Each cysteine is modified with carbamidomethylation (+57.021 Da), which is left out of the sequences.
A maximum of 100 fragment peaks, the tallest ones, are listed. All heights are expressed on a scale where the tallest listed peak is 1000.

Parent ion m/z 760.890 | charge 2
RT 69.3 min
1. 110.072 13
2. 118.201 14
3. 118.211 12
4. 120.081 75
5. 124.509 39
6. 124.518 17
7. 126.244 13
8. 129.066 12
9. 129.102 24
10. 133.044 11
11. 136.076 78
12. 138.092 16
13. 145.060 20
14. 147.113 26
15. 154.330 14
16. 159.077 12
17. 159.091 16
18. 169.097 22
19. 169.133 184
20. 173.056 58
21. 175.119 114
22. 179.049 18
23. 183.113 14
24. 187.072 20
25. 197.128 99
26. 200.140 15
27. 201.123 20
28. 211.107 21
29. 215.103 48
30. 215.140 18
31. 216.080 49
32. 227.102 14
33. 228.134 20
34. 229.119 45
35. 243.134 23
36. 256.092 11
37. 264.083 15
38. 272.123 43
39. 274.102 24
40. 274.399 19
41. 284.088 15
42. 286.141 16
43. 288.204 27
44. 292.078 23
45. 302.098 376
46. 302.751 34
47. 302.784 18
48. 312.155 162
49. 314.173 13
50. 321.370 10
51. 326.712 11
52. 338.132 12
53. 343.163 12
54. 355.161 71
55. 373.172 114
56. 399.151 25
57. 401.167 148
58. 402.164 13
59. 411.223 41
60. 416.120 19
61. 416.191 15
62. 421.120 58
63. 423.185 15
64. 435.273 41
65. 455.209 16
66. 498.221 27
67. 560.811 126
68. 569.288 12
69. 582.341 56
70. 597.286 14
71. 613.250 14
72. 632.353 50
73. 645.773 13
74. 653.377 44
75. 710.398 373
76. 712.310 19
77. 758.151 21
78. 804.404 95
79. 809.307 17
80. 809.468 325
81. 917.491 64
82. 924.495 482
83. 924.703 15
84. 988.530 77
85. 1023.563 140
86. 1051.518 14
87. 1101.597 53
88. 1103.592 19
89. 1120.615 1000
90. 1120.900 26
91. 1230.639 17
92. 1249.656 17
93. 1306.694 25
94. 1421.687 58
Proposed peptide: VN(+0.98)GEPVDVGAFFIR
Confidence in the match: very high
Modified residues: deamidation on N2
Chemical formula: C70H105N17O21
Theoretical neutral mass: 1519.7671 Da
Bonds covered: 12 of 13
Protein match: Leucine-rich PPR motif-containing protein, mitochondrial (bsf, Q9VJ86)
Position in protein: 345-358
Species: Drosophila melanogaster
Neutral mass: 1519.765 Da
Identified fragments:
120.081  immonium F
129.066  int GA
145.060  int N(+0.98)G-CO
159.077  int GE-CO
169.133  int PV-CO
173.056  int N(+0.98)G
175.119  y1
187.072  int GE
197.128  int PV
215.103  b2
227.102  int EP
228.134  int VGA
272.123  b3
284.088  int N(+0.98)GE-H2O
288.204  y2
302.098  int N(+0.98)GE
312.155  int PVD
314.173  int VDV
343.163  int DVGA
373.172  a4
399.151  int N(+0.98)GEP
401.167  b4
411.223  int PVDV
435.273  y3
498.221  b5
560.811  y10++
582.341  y4
597.286  b6
653.377  y5
710.398  y6
712.310  b7
809.468  y7
924.495  y8
1023.563  y9
1103.592  y10-NH3
1120.615  y10
1249.656  y11

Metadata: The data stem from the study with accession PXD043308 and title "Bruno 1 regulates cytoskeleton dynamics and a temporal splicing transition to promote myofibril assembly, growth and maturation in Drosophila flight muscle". This one is from Drosophila melanogaster. Experimental condition: material: flight muscle. The peptides come from proteins digested with trypsin. Note that the data were acquired on Q Exactive HF with HCD fragmentation.